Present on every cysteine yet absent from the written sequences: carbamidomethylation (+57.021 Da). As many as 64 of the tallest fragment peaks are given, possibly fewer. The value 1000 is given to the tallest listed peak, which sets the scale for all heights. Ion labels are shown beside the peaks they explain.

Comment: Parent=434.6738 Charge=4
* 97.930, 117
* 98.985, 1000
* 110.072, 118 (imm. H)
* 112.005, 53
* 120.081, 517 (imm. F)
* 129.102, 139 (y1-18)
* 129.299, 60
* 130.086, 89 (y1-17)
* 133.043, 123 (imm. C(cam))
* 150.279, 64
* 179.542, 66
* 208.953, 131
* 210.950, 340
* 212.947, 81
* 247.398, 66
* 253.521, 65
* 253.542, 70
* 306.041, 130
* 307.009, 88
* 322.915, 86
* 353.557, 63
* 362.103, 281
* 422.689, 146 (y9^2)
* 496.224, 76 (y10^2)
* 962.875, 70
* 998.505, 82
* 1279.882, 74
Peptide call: ACHESCFGGCHGGTAK
Est. probability: 0.60
Also possible: none of these (0.40)
Precursor neutral mass: 1734.666 Da

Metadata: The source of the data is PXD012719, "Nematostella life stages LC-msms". Source organism: Nematostella vectensis. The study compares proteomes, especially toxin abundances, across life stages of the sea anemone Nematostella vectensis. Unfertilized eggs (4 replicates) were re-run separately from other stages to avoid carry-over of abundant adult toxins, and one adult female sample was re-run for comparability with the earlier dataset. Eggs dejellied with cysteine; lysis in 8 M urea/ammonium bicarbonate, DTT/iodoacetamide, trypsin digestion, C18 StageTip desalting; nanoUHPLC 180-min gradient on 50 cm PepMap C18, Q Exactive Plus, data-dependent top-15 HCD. Protein cleavage by trypsin. The software merged each recognised isotope cluster into one peak at charge 1.